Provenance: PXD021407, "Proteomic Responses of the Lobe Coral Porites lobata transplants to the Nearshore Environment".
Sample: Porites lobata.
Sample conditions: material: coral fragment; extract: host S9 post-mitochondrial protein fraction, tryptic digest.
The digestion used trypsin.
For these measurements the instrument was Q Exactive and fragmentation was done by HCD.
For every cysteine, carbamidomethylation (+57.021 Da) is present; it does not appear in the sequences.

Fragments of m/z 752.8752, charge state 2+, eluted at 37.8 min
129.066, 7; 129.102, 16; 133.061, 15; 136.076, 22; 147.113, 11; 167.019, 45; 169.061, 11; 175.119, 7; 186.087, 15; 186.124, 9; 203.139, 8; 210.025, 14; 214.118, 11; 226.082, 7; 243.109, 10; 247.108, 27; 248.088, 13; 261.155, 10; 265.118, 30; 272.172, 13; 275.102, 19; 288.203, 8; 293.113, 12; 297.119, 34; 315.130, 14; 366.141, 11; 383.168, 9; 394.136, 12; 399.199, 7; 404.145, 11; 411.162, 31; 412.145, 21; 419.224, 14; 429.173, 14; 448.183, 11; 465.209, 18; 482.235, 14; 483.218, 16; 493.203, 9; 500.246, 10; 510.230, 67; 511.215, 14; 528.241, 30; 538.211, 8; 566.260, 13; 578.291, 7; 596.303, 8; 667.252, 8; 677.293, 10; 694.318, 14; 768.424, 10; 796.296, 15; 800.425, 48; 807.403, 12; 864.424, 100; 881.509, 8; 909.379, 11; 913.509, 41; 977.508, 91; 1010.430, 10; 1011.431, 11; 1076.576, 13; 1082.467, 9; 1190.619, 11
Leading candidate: EGQNVIGLQM(ox)GTNK - 65% or EGQNVIGIQM(ox)GTNK - 35%
The I/L forms fit the peaks equally well.
Observed mass: 1503.736 Da
Ions assigned, taking the likeliest candidate:
| m/z | ion |
|---|---|
| 147.113 | y1 |
| 261.155 | y2 |
| 419.224 | y4 |
| 566.260 | y5 |
| 694.318 | y6 |
| 807.403 | y7 |
| 864.424 | y8 |
| 977.508 | y9 |
| 1076.576 | y10 |
| 1190.619 | y11 |
| 315.130 | b3 |
| 429.173 | b4 |
| 528.241 | b5 |
| 129.102 | y1-H2O |
| 677.293 | y6-NH3 |
| 800.425 | y8-CH4SO |
| 913.509 | y9-CH4SO |
| 169.061 | b2-H2O |
| 297.119 | b3-H2O |
| 411.162 | b4-H2O |
| 412.145 | b4-NH3 |
| 510.230 | b5-H2O |
| 511.215 | b5-NH3 |
| 500.246 | a5 |
| 186.087 | int GQ |
| 186.124 | int NV-CO |
| 214.118 | int NV |
| 243.109 | int QN |
| 399.199 | int GQNV |
Likely also present: EYEATLEECCAK (2+), giving b2 293.113, y4 538.211, y5 667.252, y6 796.296, y7 909.379, y8 1010.430